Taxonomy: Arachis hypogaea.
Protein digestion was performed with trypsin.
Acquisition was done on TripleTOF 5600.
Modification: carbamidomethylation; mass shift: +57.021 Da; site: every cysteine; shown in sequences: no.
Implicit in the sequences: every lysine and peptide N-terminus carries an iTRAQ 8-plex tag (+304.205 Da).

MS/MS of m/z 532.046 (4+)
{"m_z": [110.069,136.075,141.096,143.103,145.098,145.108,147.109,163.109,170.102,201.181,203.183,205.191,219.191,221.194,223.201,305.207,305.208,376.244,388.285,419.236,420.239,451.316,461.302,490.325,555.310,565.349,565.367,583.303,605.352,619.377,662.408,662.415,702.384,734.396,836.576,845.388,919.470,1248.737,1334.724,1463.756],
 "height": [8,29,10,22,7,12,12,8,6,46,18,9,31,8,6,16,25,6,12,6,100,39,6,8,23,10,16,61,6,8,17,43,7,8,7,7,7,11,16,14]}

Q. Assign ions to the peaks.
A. 451.32 -> y1 | 565.37 -> y2 | 662.42 -> y3 | 420.24 -> b1 | 583.30 -> b2 | 845.39 -> b4 | 1334.72 -> b6 | 1463.76 -> b7 | 555.31 -> a2 | 702.38 -> a3 | 490.33 -> int(GK) | 605.35 -> int(DGK) | 734.40 -> int(DGKE) | 136.08 -> Y immonium

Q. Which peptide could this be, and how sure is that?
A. DYFDGKEPNK (confidence 0.99)